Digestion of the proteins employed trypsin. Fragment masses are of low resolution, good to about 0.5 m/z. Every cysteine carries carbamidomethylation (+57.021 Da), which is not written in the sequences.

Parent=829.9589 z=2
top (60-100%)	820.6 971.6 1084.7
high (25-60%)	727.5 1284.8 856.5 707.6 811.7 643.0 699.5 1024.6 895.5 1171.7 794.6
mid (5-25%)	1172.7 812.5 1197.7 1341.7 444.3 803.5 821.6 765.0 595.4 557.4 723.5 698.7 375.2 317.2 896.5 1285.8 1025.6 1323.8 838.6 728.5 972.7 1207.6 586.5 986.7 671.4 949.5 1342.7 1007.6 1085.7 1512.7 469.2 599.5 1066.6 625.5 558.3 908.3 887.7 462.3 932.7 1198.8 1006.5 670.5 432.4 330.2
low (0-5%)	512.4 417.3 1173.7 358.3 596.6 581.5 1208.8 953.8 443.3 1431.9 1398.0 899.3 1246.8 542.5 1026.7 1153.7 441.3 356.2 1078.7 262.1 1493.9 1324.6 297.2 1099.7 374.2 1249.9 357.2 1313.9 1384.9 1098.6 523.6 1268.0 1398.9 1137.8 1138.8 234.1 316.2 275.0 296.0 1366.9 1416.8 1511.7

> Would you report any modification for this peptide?
No.

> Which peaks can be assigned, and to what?
y4 at 417.3, y7 at 727.5, y8 at 856.5, y9 at 971.6, y10 at 1084.7, y11 at 1197.7, y11 2+ at 599.5, y12 at 1284.8, y12 2+ at 643.0, y13 at 1398.0, y13 2+ at 699.5, b2 at 262.1, b3 at 375.2, b4 at 462.3, b7 at 803.5, b12 at 1313.9, b13 at 1384.9, b14 at 1512.7, y8-H2O at 838.6, y10-H2O at 1066.6, b3-NH3 at 358.3, b4-H2O at 444.3, b5-H2O at 557.4, b6-H2O at 670.5, b6-NH3 at 671.4, a2 at 234.1, parent-H2O 2+ at 820.6, y7 isotope at 728.5, y9 isotope at 972.7, y10 isotope at 1085.7, y11 isotope at 1198.8, y12 isotope at 1285.8, y13 isotope at 1398.9

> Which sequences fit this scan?
* NFISLLDEPNVAAKK (0.99)

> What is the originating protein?
Tryptophan--tRNA ligase (trpS, P67592), residues 203 to 217.

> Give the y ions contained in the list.
y4, y7, y8, y9, y10, y11, y12 and y13.